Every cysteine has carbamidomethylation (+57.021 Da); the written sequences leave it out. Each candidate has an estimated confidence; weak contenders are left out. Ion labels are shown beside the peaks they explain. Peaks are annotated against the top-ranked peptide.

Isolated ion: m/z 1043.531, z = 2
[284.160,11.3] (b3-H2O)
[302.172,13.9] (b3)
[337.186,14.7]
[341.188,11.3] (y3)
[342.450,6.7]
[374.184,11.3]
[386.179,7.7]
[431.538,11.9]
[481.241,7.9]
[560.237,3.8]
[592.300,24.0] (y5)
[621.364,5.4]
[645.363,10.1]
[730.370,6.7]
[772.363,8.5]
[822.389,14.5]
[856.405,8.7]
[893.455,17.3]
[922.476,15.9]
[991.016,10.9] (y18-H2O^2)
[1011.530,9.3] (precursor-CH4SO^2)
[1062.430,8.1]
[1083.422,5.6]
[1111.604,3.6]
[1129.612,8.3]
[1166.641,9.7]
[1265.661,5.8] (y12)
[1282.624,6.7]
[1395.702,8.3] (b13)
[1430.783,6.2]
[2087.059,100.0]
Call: STIM(+15.99)PQFVGLTFGVHNGHK
Confidence: 90%
Mods: oxidation on M4
Theoretical neutral mass: 2085.0466 Da
Intensity explained: 24%
From protein: Small ribosomal subunit protein uS19 (rpsS, B8H4D8)
Location: 38-56
Taxon: Caulobacter vibrioides
Neutral mass: 2085.047 Da
Residues whose order the peaks leave open: S1-I3, M4-F7, V8-G13, H15-N16, G17-K19

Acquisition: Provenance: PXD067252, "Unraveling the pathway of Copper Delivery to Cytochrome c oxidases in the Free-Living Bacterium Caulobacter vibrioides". Material from Caulobacter vibrioides NA1000 was analysed. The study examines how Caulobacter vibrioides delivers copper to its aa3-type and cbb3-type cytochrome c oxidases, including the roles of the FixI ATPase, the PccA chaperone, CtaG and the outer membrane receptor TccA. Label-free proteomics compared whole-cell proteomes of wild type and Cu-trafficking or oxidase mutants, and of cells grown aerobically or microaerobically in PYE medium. Sample conditions: strain: NA1000; material: whole cells. The proteins had been digested by trypsin. Spectra were acquired on timsTOF Pro.